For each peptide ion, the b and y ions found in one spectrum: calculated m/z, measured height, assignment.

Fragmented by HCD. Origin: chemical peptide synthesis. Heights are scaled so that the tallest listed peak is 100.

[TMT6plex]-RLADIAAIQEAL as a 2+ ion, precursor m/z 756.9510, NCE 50
132.102:31 <y1>
203.139:12 <y2>
386.271:28 <b1>
435.274:75 <b6²⁺>
470.793:28 <b7²⁺>
499.355:6 <b2>
570.393:12 <b3>
685.419:100 <b4>
798.503:19 <b5>
869.541:28 <b6>
940.578:19 <b7>

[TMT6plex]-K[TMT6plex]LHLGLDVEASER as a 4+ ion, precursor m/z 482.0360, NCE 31
175.119:18 <y1>
196.100:1 <y3²⁺>
279.862:3 <b3³⁺>
304.162:3 <y2>
317.557:3 <b4³⁺>
336.564:17 <b5³⁺>
345.674:1 <y6²⁺>
350.760:5 <b2²⁺>
374.258:3 <b6³⁺>
391.194:16 <y3>
412.601:80 <b7³⁺>
419.289:42 <b3²⁺>
445.624:2 <b8³⁺>
462.231:41 <y4>
475.831:10 <b4²⁺>
488.638:3 <b9³⁺>
504.342:36 <b5²⁺>
541.327:1 <b11³⁺>
560.884:9 <b6²⁺>
591.273:43 <y5>
618.397:100 <b7²⁺>
667.932:12 <b8²⁺>
690.342:12 <y6>
700.512:1 <b2>
732.453:6 <b9²⁺>
805.369:16 <y7>
918.453:2 <y8>
975.474:3 <y9>

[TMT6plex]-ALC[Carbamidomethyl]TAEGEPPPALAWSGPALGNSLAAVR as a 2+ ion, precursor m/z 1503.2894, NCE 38
175.119:16 <y1>
274.187:3 <y2>
301.207:53 <b1>
345.224:6 <y3>
414.291:42 <b2>
416.262:6 <y4>
529.346:4 <y5>
574.322:42 <b3>
616.378:7 <y6>
675.370:39 <b4>
730.421:3 <y7>
746.407:37 <b5>
787.442:15 <y8>
875.449:52 <b6>
875.984:2 <y18²⁺>
900.526:6 <y9>
924.510:18 <y19²⁺>
932.471:52 <b7>
971.563:1 <y10>
973.036:12 <y20²⁺>
1061.513:100 <b8>
1068.616:14 <y11>
1125.637:19 <y12>
1158.566:15 <b9>
1212.670:20 <y13>
1398.749:12 <y14>
1469.786:11 <y15>
1582.870:4 <y16>
1653.907:1 <y17>
1750.960:5 <y18>
1848.013:5 <y19>
1945.065:11 <y20>

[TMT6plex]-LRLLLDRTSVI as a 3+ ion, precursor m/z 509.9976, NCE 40
132.102:41 <y1>
231.170:13 <y2>
250.181:51 <b2²⁺>
306.723:5 <b3²⁺>
343.254:15 <b1>
363.265:8 <b4²⁺>
419.807:15 <b5²⁺>
477.321:100 <b6²⁺>
575.351:44 <y5>
593.369:5 <y10²⁺>
605.895:5 <b8²⁺>
649.411:13 <b9²⁺>
690.378:41 <y6>
803.462:49 <y7>
916.546:21 <y8>
953.635:5 <b6>
1029.630:13 <y9>

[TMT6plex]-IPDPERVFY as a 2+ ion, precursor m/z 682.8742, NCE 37
182.081:1 <y1>
329.150:3 <y2>
343.254:41 <b1>
469.269:5 <b6²⁺>
555.334:61 <b3>
584.319:10 <y4>
592.337:1 <b8²⁺>
781.429:2 <b5>
810.414:100 <y6>
1022.494:18 <y8>

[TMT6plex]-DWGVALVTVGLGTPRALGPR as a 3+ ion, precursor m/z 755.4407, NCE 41
175.119:18 <y1>
272.172:3 <y2>
329.193:5 <y3>
345.197:59 <b1>
383.738:6 <y7²⁺>
442.277:4 <y4>
462.772:4 <y9²⁺>
513.314:10 <y5>
531.276:10 <b2>
588.298:40 <b3>
597.359:3 <y12²⁺>
647.883:6 <y13²⁺>
687.366:56 <b4>
697.417:4 <y14²⁺>
753.959:5 <y15²⁺>
758.403:100 <b5>
766.468:7 <y7>
789.478:9 <y16²⁺>
839.012:4 <y17²⁺>
867.516:11 <y8>
871.488:57 <b6>
924.537:6 <y9>
960.562:21 <y19²⁺>
970.556:15 <b7>
1037.621:4 <y10>
1071.604:4 <b8>
1094.643:6 <y11>
1294.759:4 <y13>

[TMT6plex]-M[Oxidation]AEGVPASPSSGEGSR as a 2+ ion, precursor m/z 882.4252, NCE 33
175.119:13 <y1>
262.151:1 <y2>
319.172:37 <y3>
377.206:24 <b1>
448.243:9 <b2>
505.237:6 <y5>
516.241:1 <y11²⁺>
577.285:17 <b3>
592.269:3 <y6>
634.307:15 <b4>
679.301:1 <y7>
733.375:55 <b5>
776.353:22 <y8>
863.385:12 <y9>
901.465:5 <b7>
934.422:4 <y10>
988.497:8 <b8>
1031.475:100 <y11>
1130.544:4 <y12>
1187.565:21 <y13>
1316.608:7 <y14>
1387.645:13 <y15>
1445.678:2 <b13>

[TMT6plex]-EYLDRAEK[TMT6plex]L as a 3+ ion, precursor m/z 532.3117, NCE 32
132.102:4 <y1>
359.213:15 <b1>
423.274:100 <y5²⁺>
453.748:29 <b5²⁺>
489.360:25 <y2>
522.276:16 <b2>
537.329:3 <y7²⁺>
553.788:12 <b7²⁺>
618.402:10 <y3>
618.861:15 <y8²⁺>
635.360:12 <b3>
689.440:14 <y4>
750.387:25 <b4>

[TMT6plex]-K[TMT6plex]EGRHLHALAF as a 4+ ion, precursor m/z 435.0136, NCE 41
166.086:72 <y1>
237.123:11 <y2>
294.218:2 <b1²⁺>
310.536:4 <b4³⁺>
322.187:1 <y8³⁺>
356.222:13 <b5³⁺>
358.739:7 <b2²⁺>
387.250:3 <b3²⁺>
393.917:14 <b6³⁺>
439.603:100 <b7³⁺>
463.282:20 <b8³⁺>
465.300:22 <b4²⁺>
500.977:3 <b9³⁺>
533.830:14 <b5²⁺>
587.428:1 <b1>
590.372:21 <b6²⁺>
658.901:15 <b7²⁺>
694.420:3 <b8²⁺>
716.471:2 <b2>
773.492:1 <b3>
929.593:1 <b4>

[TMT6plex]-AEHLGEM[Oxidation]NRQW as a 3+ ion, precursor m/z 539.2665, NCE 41
205.097:2 <y1>
284.158:25 <b3²⁺>
301.207:13 <b1>
333.156:1 <y2>
340.700:3 <b4²⁺>
369.211:8 <b5²⁺>
430.250:100 <b2>
433.732:4 <b6²⁺>
489.257:3 <y3>
567.309:57 <b3>
603.300:7 <y4>
680.393:2 <b4>
750.335:3 <y5>
936.399:4 <y7>

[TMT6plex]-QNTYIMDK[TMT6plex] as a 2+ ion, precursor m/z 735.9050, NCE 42
358.229:37 <b1>
376.276:100 <y1>
472.272:23 <b2>
491.303:16 <y2>
573.319:27 <b3>
622.343:28 <y3>
735.427:21 <y4>
736.383:48 <b4>
849.467:12 <b5>
898.491:7 <y5>
980.507:4 <b6>
1095.534:5 <b7>
1113.581:9 <y7>

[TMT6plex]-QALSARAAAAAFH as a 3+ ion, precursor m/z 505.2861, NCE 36
120.081:25 <Imm-F>
156.077:100 <y1>
303.145:9 <y2>
358.229:5 <b1>
374.182:2 <y3>
428.764:3 <b6²⁺>
429.266:5 <b2>
499.801:2 <b8²⁺>
535.319:10 <b9²⁺>
542.350:3 <b3>
570.838:38 <b10²⁺>
606.357:52 <b11²⁺>
629.382:2 <b4>
679.891:15 <b12²⁺>
1211.706:3 <b11>

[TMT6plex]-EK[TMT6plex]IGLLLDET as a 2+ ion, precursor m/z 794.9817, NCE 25
249.108:1 <y2>
359.213:3 <b1>
364.135:1 <y3>
477.219:2 <y4>
500.334:12 <b5²⁺>
556.876:32 <b6²⁺>
590.303:2 <y5>
613.418:44 <b7²⁺>
670.931:100 <b8²⁺>
716.471:2 <b2>
735.453:74 <b9²⁺>
829.555:3 <b3>
999.660:2 <b5>
1112.744:2 <b6>
1225.828:1 <b7>

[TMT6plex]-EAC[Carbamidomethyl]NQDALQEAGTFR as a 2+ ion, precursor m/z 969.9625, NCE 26
175.119:23 <y1>
359.213:35 <b1>
430.250:18 <b2>
480.257:8 <y4>
551.294:29 <y5>
590.281:11 <b3>
680.336:13 <y6>
704.323:8 <b4>
808.395:17 <y7>
832.382:13 <b5>
921.479:16 <y8>
947.409:100 <b6>
992.516:93 <y9>
1018.446:10 <b7>
1107.543:12 <y10>
1131.530:17 <b8>
1235.601:7 <y11>
1259.589:15 <b9>
1349.644:14 <y12>
1388.631:30 <b10>
1459.668:7 <b11>
1509.675:13 <y13>
1580.712:22 <y14>